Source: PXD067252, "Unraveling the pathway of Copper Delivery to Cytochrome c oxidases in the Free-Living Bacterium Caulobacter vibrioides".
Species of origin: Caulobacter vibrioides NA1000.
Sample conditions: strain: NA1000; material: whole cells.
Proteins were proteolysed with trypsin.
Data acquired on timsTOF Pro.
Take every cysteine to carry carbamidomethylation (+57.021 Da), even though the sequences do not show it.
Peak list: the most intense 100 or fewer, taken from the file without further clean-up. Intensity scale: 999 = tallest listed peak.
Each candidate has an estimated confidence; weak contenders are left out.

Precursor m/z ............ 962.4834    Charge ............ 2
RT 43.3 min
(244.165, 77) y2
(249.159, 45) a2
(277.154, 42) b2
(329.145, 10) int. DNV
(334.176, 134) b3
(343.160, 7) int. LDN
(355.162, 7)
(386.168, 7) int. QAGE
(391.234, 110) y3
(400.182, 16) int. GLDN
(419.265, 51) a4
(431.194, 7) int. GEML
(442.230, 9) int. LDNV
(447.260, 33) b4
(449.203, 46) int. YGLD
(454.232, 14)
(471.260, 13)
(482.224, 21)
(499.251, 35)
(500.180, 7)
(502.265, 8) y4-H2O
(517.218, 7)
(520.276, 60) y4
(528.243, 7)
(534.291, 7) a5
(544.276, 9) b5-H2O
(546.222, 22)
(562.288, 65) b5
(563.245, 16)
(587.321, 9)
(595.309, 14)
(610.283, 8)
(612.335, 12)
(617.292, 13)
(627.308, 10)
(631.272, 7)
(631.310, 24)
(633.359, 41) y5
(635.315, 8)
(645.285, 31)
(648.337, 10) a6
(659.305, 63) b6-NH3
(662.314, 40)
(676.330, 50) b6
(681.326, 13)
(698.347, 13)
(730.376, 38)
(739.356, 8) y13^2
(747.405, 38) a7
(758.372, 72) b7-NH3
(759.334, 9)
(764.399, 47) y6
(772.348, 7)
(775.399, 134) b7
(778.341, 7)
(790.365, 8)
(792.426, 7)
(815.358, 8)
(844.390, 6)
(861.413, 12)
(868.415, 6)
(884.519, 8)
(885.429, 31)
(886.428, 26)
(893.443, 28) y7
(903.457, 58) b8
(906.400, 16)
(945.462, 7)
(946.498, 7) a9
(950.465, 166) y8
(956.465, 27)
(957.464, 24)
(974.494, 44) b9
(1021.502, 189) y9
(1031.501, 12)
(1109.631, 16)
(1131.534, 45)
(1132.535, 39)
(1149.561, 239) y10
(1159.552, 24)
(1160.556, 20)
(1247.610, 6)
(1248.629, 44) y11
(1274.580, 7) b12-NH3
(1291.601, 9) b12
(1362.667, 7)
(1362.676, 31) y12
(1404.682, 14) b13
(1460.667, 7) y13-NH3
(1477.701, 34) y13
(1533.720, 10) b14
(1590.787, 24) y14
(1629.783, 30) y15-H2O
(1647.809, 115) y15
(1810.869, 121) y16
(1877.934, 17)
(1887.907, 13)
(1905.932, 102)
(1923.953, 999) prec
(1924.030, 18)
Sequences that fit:
1. IYGLDNVQAGEMLEFPK: very high, 99%
PTMs: none
Monoisotopic mass: 1922.9448 Da
Precursor error: +3.9 ppm
Intensity explained: 79%
Bonds covered: 15 of 16
Protein match: ATP synthase subunit alpha (atpA, B8H5I2)
Organism: Caulobacter vibrioides
Measured neutral mass: 1922.952 Da
Residues the ladder does not order: P16-K17